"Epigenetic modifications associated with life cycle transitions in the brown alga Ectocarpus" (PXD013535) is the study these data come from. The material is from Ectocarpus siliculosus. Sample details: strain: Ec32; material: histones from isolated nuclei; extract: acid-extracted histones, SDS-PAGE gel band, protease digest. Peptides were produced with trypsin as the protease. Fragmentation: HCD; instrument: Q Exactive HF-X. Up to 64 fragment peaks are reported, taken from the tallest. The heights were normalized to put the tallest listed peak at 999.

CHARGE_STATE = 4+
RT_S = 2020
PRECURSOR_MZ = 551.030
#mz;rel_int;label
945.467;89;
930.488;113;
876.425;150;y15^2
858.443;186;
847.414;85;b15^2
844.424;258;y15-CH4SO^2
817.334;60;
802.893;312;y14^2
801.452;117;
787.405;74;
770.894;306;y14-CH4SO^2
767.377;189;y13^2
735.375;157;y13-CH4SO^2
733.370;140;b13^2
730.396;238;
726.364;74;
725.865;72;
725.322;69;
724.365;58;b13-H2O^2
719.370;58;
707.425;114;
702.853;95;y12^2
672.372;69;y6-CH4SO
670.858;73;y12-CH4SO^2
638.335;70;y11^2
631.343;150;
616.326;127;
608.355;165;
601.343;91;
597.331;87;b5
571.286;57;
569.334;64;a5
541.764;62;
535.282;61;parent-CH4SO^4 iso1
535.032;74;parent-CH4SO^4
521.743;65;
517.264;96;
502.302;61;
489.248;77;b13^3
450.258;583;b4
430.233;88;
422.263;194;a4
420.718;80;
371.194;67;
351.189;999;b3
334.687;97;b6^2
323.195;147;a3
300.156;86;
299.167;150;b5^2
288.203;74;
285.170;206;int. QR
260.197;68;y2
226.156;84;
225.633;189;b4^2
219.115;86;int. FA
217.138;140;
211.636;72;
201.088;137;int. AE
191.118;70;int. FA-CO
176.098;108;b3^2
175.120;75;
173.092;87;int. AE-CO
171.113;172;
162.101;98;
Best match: RGHVFAEEQRPGTPMM[+15.9949]TLK (65%); or RGHVFAEEQRPGTPM[+15.9949]MTLK (30%)
Protein: EF2, translation elongation factor 2 (EF2, D7FZQ6); Neutral mass: 2200.091 Da